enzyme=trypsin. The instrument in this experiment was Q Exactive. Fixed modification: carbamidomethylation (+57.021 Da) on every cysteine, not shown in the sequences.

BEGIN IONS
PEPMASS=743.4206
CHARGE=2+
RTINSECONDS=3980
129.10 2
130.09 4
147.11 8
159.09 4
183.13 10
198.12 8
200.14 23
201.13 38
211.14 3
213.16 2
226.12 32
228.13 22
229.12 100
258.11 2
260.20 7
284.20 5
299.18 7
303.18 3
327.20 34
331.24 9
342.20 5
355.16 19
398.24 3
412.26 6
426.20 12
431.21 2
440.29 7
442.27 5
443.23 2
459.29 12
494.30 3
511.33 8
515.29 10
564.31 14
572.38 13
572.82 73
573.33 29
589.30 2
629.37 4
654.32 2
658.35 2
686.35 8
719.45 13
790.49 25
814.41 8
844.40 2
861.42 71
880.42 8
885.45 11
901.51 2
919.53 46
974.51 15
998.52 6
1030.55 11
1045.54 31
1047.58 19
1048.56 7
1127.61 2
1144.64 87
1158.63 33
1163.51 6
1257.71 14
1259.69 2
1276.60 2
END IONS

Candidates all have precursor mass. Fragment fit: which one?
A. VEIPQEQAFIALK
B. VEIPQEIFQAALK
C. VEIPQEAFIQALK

Option C.

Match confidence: 99%
Ion assignments: y1-H2O at 129.10, y1-NH3 at 130.09, y1 at 147.11, internal PQ-CO at 198.12, a2 at 201.13, internal IP at 211.14, internal PQ at 226.12, b2 at 229.12, internal QE at 258.11, y2 at 260.20, b3 at 342.20, internal PQE at 355.16, internal PQEA at 426.20, y4-NH3 at 442.27, y4 at 459.29, y9-H2O^2 at 515.29, y10-NH3^2 at 564.31, y5 at 572.38, y10^2 at 572.82, y11^2 at 629.37, internal PQEAFI at 686.35, y6 at 719.45, y7 at 790.49, y8 at 919.53, y9-NH3 at 1030.55, y9 at 1047.58, y10-NH3 at 1127.61, y10 at 1144.64